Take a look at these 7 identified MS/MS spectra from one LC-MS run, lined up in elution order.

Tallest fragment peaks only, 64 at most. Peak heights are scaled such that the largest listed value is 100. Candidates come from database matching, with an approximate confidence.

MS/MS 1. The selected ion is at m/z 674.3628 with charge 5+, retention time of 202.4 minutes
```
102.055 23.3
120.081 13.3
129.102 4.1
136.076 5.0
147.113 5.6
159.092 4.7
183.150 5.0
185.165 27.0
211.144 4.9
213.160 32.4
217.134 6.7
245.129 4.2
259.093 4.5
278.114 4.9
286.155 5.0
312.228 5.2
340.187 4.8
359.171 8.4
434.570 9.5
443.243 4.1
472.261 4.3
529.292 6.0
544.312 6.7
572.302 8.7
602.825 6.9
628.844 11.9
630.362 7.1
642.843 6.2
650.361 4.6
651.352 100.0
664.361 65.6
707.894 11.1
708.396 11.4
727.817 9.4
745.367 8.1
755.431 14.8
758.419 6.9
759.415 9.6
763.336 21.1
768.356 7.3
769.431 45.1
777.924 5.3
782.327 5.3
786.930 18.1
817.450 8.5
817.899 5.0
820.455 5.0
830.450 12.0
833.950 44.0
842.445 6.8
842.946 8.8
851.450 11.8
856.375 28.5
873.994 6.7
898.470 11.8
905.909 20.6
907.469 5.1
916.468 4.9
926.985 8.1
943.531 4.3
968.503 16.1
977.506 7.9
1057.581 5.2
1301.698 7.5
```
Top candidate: GRMTLADIERIAPLEEGTLPFNLAEAQRQK (almost certain, 99%)
Explained intensity: 70%
Bond coverage: 17 of 29
Taxon: Homo sapiens
Matched peaks: 102.055 is E immonium | 120.081 is F immonium | 129.102 is y1-H2O+ | 147.113 is y1+ | 183.150 is PL-CO internal | 211.144 is PL internal | 217.134 is PF-CO internal | 245.129 is PF internal | 259.093 is EE internal | 340.187 is PLE internal | 359.171 is PFN internal | 434.570 is y11+++ | 443.243 is b12+++ | 529.292 is y9++ | 572.302 is b10++ | 602.825 is y10++ | 628.844 is b11++ | 630.362 is y5+ | 642.843 is y11-NH3++ | 651.352 is y11++ | 664.361 is b12++ | 707.894 is y12++ | 708.396 is y12++ isotope | 745.367 is b7+ | 758.419 is y13++ | 759.415 is y6+ | 769.431 is b14++ | 777.924 is y14-H2O++ | 786.930 is y14++ | 830.450 is y7+ | 833.950 is b15++ | 842.445 is y15-H2O++ | 842.946 is y15-H2O++ isotope | 851.450 is y15++ | 898.470 is b16++ | 926.985 is b17++ | 943.531 is y8+ | 968.503 is b18-H2O++ | 977.506 is b18++ | 1057.581 is y9+ | 1301.698 is y11+

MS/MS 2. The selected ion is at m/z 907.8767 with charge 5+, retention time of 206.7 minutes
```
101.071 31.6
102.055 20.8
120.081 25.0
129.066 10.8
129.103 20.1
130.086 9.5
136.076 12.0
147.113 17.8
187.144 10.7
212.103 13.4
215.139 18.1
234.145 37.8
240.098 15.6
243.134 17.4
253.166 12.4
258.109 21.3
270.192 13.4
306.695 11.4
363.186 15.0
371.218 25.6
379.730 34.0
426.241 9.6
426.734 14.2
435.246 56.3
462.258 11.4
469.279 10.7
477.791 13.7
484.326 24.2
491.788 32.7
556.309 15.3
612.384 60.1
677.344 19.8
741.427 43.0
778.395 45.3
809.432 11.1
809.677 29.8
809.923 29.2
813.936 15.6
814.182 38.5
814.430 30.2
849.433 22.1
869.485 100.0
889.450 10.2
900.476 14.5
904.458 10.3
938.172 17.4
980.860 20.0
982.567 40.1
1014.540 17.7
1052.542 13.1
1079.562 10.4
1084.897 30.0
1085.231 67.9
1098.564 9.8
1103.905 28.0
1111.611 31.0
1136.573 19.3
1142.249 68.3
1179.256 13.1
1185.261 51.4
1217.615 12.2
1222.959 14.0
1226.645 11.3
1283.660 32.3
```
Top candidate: IRTLQEQLEN(+0.98)GPNTQLARLQQENSILRDALNQATSQVESK (almost certain, 98%)
Explained intensity: 78%
Bond coverage: 21 of 39
Taxon: Homo sapiens
Matched peaks: 101.071 is Q immonium | 102.055 is E immonium | 129.103 is y1-H2O+ | 130.086 is y1-NH3+ | 147.113 is y1+ | 187.144 is TL-CO internal | 212.103 is PN internal | 215.139 is TL internal | 234.145 is y2+ | 240.098 is QE-H2O internal | 243.134 is LE internal | 253.166 is b2-NH3+ | 258.109 is QE internal | 270.192 is b2+ | 306.695 is b5++ | 363.186 is y3+ | 371.218 is b6++ | 426.241 is b7-H2O++ | 426.734 is b7-NH3++ | 435.246 is b7++ | 462.258 is y4+ | 484.326 is b4+ | 491.788 is b8++ | 556.309 is b9++ | 612.384 is b5+ | 677.344 is y6+ | 741.427 is b6+ | 778.395 is y7+ | 849.433 is y8+ | 869.485 is b7+ | 900.476 is y24+++ | 938.172 is y25+++ | 980.860 is y26+++ | 982.567 is b8+ | 1014.540 is y27+++ | 1052.542 is y28+++ | 1084.897 is y29+++ | 1085.231 is y29+++ isotope | 1103.905 is y30+++ | 1111.611 is b9+ | 1142.249 is y31+++ | 1185.261 is y32+++ | 1222.959 is y33+++ | 1226.645 is b10+ | 1283.660 is b11+

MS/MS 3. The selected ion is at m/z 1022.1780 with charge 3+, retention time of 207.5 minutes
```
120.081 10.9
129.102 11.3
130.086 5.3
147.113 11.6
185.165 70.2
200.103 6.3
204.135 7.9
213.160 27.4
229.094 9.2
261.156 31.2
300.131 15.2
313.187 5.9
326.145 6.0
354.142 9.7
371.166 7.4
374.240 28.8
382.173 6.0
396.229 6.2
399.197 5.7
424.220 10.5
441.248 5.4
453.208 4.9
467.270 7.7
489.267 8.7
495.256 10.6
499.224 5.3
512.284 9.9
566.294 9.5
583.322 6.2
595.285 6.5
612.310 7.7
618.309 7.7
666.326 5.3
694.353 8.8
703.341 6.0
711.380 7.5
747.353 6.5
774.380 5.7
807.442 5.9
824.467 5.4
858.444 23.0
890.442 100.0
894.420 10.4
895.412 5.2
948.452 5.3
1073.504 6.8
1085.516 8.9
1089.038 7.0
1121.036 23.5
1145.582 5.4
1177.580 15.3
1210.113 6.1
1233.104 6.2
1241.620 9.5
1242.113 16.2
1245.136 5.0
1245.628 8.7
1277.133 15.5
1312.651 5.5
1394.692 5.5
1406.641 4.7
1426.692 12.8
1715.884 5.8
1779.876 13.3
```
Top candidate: IVGGNAAQLAQFDPRVTM(+15.99)WVFEEDIGGK (almost certain, 99%)
Explained intensity: 84%
Bond coverage: 16 of 27
Taxon: Homo sapiens
Matched peaks: 120.081 is F immonium | 129.102 is y1-H2O+ | 130.086 is y1-NH3+ | 147.113 is y1+ | 185.165 is a2+ | 200.103 is AQ internal | 204.135 is y2+ | 213.160 is b2+ | 229.094 is GGN internal | 261.156 is y3+ | 300.131 is GGNA internal | 313.187 is AQL internal | 374.240 is y4+ | 424.220 is b5-NH3+ | 441.248 is b5+ | 489.267 is y5+ | 495.256 is b6-NH3+ | 512.284 is b6+ | 566.294 is b7-NH3+ | 583.322 is b7+ | 618.309 is y6+ | 694.353 is b8-NH3+ | 711.380 is b8+ | 747.353 is y7+ | 807.442 is b9-NH3+ | 824.467 is b9+ | 858.444 is y15-CH4SO++ | 890.442 is y15++ | 894.420 is y8+ | 1085.516 is y18++ | 1089.038 is y19-CH4SO++ | 1121.036 is y19++ | 1145.582 is y20-CH4SO++ | 1177.580 is y20++ | 1233.104 is y21-NH3++ | 1241.620 is y21++ | 1242.113 is y21++ isotope | 1245.136 is y22-CH4SO++ | 1245.628 is y22-CH4SO++ isotope | 1277.133 is y22++ | 1312.651 is y23++ | 1394.692 is y26-CH4SO++ | 1426.692 is y26++ | 1715.884 is y15-CH4SO+ | 1779.876 is y15+

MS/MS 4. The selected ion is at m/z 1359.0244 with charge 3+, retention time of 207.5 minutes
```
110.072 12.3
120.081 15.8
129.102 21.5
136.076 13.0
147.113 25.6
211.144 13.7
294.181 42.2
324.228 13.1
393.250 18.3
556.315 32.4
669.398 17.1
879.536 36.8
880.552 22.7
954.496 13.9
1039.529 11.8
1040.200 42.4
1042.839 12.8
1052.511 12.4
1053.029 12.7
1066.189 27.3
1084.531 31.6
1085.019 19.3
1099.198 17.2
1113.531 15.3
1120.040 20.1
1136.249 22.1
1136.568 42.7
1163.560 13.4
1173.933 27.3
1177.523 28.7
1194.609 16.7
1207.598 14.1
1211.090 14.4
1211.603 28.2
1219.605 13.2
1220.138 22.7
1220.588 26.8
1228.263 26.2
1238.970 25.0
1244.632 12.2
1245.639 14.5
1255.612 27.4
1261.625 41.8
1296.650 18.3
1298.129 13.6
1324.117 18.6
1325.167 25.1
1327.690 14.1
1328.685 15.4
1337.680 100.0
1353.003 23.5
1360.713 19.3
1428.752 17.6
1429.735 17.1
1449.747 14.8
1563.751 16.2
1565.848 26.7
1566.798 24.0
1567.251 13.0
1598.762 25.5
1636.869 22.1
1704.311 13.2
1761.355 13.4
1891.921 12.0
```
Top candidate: VM(+15.99)DRPGNYVEPTIVTGLGHDASIAHTETFAPILYVFK (highly likely, 90%)
Explained intensity: 41%
Bond coverage: 14 of 36
Taxon: Homo sapiens
Matched peaks: 110.072 is H immonium | 120.081 is F immonium | 129.102 is y1-H2O+ | 136.076 is Y immonium | 147.113 is y1+ | 294.181 is y2+ | 324.228 is PIL internal | 393.250 is y3+ | 556.315 is y4+ | 669.398 is y5+ | 879.536 is y7+ | 1084.531 is b20++ | 1113.531 is b10-CH4SO+ | 1120.040 is b21++ | 1163.560 is b22++ | 1177.523 is b10+ | 1211.090 is b23-H2O++ | 1211.603 is b23-NH3++ | 1244.632 is y23++ | 1255.612 is b24++ | 1353.003 is p-H2O+++ | 1428.752 is y12+ | 1449.747 is y27++ | 1565.848 is y13+ | 1598.762 is b30++ | 1636.869 is y14+

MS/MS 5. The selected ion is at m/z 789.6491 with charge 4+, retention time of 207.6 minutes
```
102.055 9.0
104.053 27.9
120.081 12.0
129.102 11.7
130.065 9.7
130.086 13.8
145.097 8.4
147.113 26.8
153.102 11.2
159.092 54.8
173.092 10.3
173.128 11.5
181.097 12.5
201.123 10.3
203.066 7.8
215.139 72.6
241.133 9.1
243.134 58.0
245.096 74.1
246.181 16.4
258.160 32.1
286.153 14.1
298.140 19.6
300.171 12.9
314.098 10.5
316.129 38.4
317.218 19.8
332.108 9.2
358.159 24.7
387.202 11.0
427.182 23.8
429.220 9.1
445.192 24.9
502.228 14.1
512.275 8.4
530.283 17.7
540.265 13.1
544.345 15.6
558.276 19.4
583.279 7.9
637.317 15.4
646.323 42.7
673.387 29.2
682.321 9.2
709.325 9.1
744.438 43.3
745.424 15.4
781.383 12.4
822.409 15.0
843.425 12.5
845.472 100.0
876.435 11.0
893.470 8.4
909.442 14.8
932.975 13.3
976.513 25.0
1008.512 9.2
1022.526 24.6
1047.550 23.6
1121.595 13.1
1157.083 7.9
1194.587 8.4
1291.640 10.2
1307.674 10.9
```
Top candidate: LEDSLWVSLTDQHVQLPM(+15.99)AMTAENLAVK (almost certain, 99%)
Explained intensity: 75%
Bond coverage: 16 of 27
Taxon: Homo sapiens
Matched peaks: 102.055 is E immonium | 104.053 is M immonium | 129.102 is y1-H2O+ | 130.086 is y1-NH3+ | 145.097 is TA-CO internal | 147.113 is y1+ | 159.092 is W immonium | 173.092 is TA internal | 173.128 is SL-CO internal | 201.123 is SL internal | 203.066 is DS internal | 215.139 is a2+ | 243.134 is b2+ | 245.096 is PM(+15.99) internal | 246.181 is y2+ | 258.160 is WV-CO internal | 286.153 is WV internal | 300.171 is LW internal | 314.098 is EDS-H2O internal | 317.218 is y3+ | 332.108 is EDS internal | 358.159 is b3+ | 387.202 is SLW internal | 427.182 is b4-H2O+ | 445.192 is b4+ | 502.228 is DSLW internal | 530.283 is a5+ | 540.265 is b5-H2O+ | 544.345 is y5+ | 558.276 is b5+ | 637.317 is y12-H2O++ | 646.323 is y12++ | 673.387 is y6+ | 843.425 is b7+ | 845.472 is y8+ | 876.435 is b15++ | 932.975 is b16++ | 976.513 is y9+ | 1047.550 is y10+ | 1157.083 is y21++ | 1194.587 is y11+ | 1291.640 is y12+

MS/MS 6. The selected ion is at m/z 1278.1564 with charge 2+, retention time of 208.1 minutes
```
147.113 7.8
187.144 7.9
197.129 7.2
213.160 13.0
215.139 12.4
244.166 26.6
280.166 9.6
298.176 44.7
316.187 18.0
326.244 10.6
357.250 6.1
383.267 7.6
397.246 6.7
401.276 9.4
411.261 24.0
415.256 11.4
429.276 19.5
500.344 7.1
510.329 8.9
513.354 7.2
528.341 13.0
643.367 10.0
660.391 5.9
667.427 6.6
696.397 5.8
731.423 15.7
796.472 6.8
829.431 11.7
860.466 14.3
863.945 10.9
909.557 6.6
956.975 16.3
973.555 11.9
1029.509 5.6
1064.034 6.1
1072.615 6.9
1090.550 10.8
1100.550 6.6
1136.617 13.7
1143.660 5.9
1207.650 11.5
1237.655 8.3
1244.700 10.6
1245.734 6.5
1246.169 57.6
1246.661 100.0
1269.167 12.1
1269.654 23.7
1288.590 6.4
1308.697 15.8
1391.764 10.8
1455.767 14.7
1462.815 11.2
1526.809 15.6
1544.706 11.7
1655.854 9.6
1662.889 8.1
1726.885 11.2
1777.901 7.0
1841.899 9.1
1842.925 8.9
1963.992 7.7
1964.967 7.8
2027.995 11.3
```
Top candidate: LTTLVDADAEAFTAYLEAM(+15.99)RLPK (almost certain, 99%)
Explained intensity: 69%
Bond coverage: 21 of 22
Taxon: Homo sapiens
Matched peaks: 147.113 is y1+ | 187.144 is a2+ | 197.129 is b2-H2O+ | 213.160 is LV internal | 215.139 is b2+ | 244.166 is y2+ | 298.176 is b3-H2O+ | 316.187 is b3+ | 357.250 is y3+ | 401.276 is a4+ | 411.261 is b4-H2O+ | 415.256 is TTLV internal | 429.276 is b4+ | 500.344 is a5+ | 510.329 is b5-H2O+ | 513.354 is y4+ | 528.341 is b5+ | 643.367 is b6+ | 660.391 is y5+ | 667.427 is y6-CH4SO+ | 696.397 is b7-H2O+ | 731.423 is y6+ | 796.472 is y7-CH4SO+ | 829.431 is b8+ | 860.466 is y7+ | 863.945 is y15++ | 909.557 is y8-CH4SO+ | 956.975 is y17++ | 973.555 is y8+ | 1029.509 is b10+ | 1064.034 is y19++ | 1072.615 is y9-CH4SO+ | 1100.550 is b11+ | 1136.617 is y9+ | 1143.660 is y10-CH4SO+ | 1207.650 is y10+ | 1244.700 is y11-CH4SO+ | 1269.167 is p-H2O++ | 1269.654 is p-NH3++ | 1308.697 is y11+ | 1391.764 is y12-CH4SO+ | 1455.767 is y12+ | 1462.815 is y13-CH4SO+ | 1526.809 is y13+ | 1655.854 is y14+ | 1662.889 is y15-CH4SO+ | 1726.885 is y15+ | 1841.899 is y16+ | 2027.995 is y18+

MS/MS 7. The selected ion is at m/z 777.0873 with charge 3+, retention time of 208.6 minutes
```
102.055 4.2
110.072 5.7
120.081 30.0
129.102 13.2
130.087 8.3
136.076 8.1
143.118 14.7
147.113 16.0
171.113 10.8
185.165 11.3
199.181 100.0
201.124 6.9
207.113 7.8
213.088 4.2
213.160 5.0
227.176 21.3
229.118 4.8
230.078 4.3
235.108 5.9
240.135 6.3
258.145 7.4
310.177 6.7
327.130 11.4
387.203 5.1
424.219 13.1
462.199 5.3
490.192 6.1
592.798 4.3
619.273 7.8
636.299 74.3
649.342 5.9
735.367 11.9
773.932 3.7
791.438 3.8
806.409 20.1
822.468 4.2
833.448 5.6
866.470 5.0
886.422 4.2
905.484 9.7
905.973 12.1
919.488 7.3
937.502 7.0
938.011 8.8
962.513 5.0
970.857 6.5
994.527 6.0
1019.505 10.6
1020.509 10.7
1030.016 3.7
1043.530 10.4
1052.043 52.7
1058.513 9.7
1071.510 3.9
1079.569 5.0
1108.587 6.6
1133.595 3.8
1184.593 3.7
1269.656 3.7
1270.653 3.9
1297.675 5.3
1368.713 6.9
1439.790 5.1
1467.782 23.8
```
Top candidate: IIN(+0.98)NTENLVRELLAVPDNYK (highly likely, 90%); alternatively IINN(+0.98)TENLVRELLAVPDNYK (less likely, 10%)
Explained intensity: 69%
Bond coverage: 13 of 19
Taxon: Homo sapiens
Matched peaks (best match): 102.055 is E immonium | 129.102 is y1-H2O+ | 130.087 is y1-NH3+ | 136.076 is Y immonium | 143.118 is AV-CO internal | 147.113 is y1+ | 171.113 is AV internal | 185.165 is LV-CO internal | 199.181 is a2+ | 201.124 is IN(+0.98)-CO internal | 213.088 is PD internal | 213.160 is LV internal | 227.176 is b2+ | 229.118 is IN(+0.98) internal | 230.078 is N(+0.98)N internal | 310.177 is y2+ | 327.130 is PDN internal | 424.219 is y3+ | 490.192 is PDNY internal | 619.273 is y5-NH3+ | 636.299 is y5+ | 649.342 is b11++ | 735.367 is y6+ | 806.409 is y7+ | 822.468 is y14++ | 919.488 is y8+ | 937.502 is y16++ | 938.011 is y16++ isotope | 994.527 is y17++ | 1043.530 is y18-NH3++ | 1052.043 is y18++ | 1108.587 is y19++ | 1297.675 is b11+

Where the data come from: The specimen is from Homo sapiens. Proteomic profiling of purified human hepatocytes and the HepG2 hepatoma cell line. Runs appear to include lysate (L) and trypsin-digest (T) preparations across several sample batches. Sample details: method: Q Exactive, LC-MS/MS. The enzyme used for digestion was trypsin. MS/MS fragmentation: HCD.